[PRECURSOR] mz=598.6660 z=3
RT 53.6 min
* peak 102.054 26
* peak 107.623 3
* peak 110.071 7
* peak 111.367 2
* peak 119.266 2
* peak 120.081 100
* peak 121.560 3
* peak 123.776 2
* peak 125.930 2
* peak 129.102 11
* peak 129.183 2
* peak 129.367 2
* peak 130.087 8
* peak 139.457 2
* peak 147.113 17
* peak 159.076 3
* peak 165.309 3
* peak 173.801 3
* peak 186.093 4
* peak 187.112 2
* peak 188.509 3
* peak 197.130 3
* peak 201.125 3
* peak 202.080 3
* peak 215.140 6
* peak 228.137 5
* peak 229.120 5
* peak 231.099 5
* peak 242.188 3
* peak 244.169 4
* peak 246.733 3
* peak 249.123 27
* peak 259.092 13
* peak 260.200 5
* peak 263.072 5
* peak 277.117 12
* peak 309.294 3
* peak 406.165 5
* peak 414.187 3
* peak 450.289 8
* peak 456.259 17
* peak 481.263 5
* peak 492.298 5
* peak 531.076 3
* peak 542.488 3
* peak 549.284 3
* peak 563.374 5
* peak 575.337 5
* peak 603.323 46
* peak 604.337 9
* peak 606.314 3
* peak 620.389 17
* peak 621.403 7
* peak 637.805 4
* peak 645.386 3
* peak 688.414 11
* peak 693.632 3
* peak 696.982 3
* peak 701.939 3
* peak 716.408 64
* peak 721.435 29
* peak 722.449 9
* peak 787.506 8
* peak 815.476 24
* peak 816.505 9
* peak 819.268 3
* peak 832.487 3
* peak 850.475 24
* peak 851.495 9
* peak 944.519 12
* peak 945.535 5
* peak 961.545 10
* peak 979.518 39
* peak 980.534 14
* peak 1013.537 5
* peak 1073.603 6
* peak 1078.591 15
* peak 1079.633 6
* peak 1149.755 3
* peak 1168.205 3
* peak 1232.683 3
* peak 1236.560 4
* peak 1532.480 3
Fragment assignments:
mz,ion
147.113,y1
450.289,y3
563.374,y4
620.389,y5
721.435,y6
850.475,y7
979.518,y8
1078.591,y9
456.259,b4
603.323,b5
716.408,b6
815.476,b7
944.519,b8
129.102,y1-H2O
130.087,y1-NH3
481.263,y8-H2O(2+)
688.414,a6
159.076,int(TG)
201.125,int(VE-CO)
229.120,int(VE)
231.099,int(ET)
259.092,int(EE)
102.054,E immonium
120.081,F immonium
Putative peptide: RGELFLVEETGLFRK - 99%
Formula: C82H132N22O23
Share of listed intensity explained: 64%
Bond coverage: 10 of 14
Order not fixed by the main ion series: R1-L4, F13-R14

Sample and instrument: The sample material stems from Homo sapiens. Proteins were cut into peptides with trypsin. Note that fragmentation was by HCD.